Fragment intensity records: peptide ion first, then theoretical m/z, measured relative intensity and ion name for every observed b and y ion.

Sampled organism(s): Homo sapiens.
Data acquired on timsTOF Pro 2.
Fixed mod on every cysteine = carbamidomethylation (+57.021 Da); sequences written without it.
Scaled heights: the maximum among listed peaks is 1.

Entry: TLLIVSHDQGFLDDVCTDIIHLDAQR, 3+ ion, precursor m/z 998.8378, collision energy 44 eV
1670.7803 <0.111> "y14+" / 1653.8483 <0.111> "b15+" / 1341.6580 <0.433> "y11+" / 1334.1453 <0.344> "y23++" / 1277.6031 <0.133> "y22++" / 1228.0690 <0.122> "y21++" / 1211.6418 <0.256> "b11+" / 1197.0939 <0.611> "b21++"
1184.5530 <0.411> "y20++" / 1181.6273 <0.600> "y10+" / 1116.0236 <0.678> "y19++" / 1080.5796 <0.367> "y9+" / 1007.5520 <0.222> "b9+" / 994.4807 <0.500> "y17++" / 965.5527 <0.133> "y8+" / 879.4935 <0.378> "b8+"
852.4686 <0.133> "y7+" / 778.3803 <0.467> "y13++" / 777.8936 <0.111> "b14++" / 739.3846 <0.111> "y6+" / 671.3326 <0.122> "y11++" / 662.8666 <0.456> "b12++" / 627.4076 <0.111> "b6+" / 606.3246 <0.267> "b11++"
602.3256 <0.600> "y5+" / 540.3755 <0.544> "b5+" / 489.2416 <0.500> "y4+" / 483.2800 <0.300> "y8++" / 441.3072 <0.622> "b4+" / 426.7379 <0.344> "y7++" / 374.2146 <0.256> "y3+" / 370.1959 <1.000> "y6++"
328.2231 <0.600> "b3+" / 303.1775 <0.256> "y2+"

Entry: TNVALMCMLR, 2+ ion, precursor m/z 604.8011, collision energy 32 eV
993.5042 <0.510> "y8+" / 894.4358 <0.873> "y7+" / 823.3987 <0.422> "y6+" / 710.3146 <1.000> "y5+" / 579.2742 <0.618> "y4+" / 499.2875 <0.412> "b5+" / 419.2435 <0.510> "y3+" / 386.2034 <0.216> "b4+"
315.1663 <0.735> "b3+" / 216.0979 <0.471> "b2+"

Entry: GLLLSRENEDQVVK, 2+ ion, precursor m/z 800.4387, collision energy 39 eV
1453.7645 <0.217> "b13+" / 1354.6962 <0.543> "b12+" / 1255.6277 <0.761> "b11+" / 1127.5691 <0.717> "b10+" / 1012.5422 <0.978> "b9+" / 831.4207 <0.609> "y7+" / 769.4567 <0.261> "b7+" / 473.3082 <1.000> "y4+"
397.2809 <0.239> "b4+" / 284.1969 <0.935> "b3+"

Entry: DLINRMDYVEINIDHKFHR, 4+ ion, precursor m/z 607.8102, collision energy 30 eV
1476.7151 <0.156> "b12+" / 1021.4772 <0.203> "b8+" / 952.5112 <0.156> "y7+" / 858.4138 <0.156> "b7+" / 654.8440 <1.000> "y10++" / 590.3227 <0.688> "y9++" / 587.3412 <0.375> "y4+" / 533.7807 <0.391> "y8++"
476.7592 <0.562> "y7++" / 459.2463 <0.172> "y3+"

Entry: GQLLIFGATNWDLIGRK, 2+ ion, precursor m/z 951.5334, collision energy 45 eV
1603.8955 <0.564> "y14+" / 1490.8114 <0.277> "y13+" / 1429.7474 <0.500> "b13+" / 1377.7274 <0.351> "y12+" / 1316.6633 <0.117> "b12+" / 1230.6589 <0.564> "y11+" / 1201.6365 <0.362> "b11+" / 1173.6375 <0.106> "y10+"
1102.6003 <0.117> "y9+" / 1001.5527 <0.128> "y8+" / 800.4665 <0.521> "b8+" / 729.4294 <0.138> "b7+" / 701.4304 <0.266> "y6+" / 672.4079 <0.255> "b6+" / 586.4035 <0.532> "y5+" / 525.3395 <0.553> "b5+"
473.3195 <0.298> "y4+" / 412.2554 <1.000> "b4+" / 360.2354 <0.947> "y3+" / 299.1714 <0.691> "b3+"

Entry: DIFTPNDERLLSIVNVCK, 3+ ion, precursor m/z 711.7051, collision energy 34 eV
1314.6688 <0.115> "b11+" / 952.9986 <0.299> "y16++" / 879.4644 <0.885> "y15++" / 828.9406 <0.724> "y14++" / 819.4393 <0.391> "y7+" / 780.4141 <0.368> "y13++" / 732.4073 <0.276> "y6+" / 723.3927 <0.299> "y12++"
701.3541 <0.126> "b12++" / 665.8792 <0.816> "y11++" / 619.3232 <0.609> "y5+" / 601.3579 <0.655> "y10++" / 574.2872 <0.322> "b5+" / 544.7540 <0.862> "b9++" / 520.2548 <0.322> "y4+" / 477.2344 <1.000> "b4+"
410.2233 <0.241> "y7++" / 406.2119 <0.287> "y3+" / 376.1867 <0.253> "b3+" / 307.1435 <0.368> "y2+" / 229.1183 <0.414> "b2+"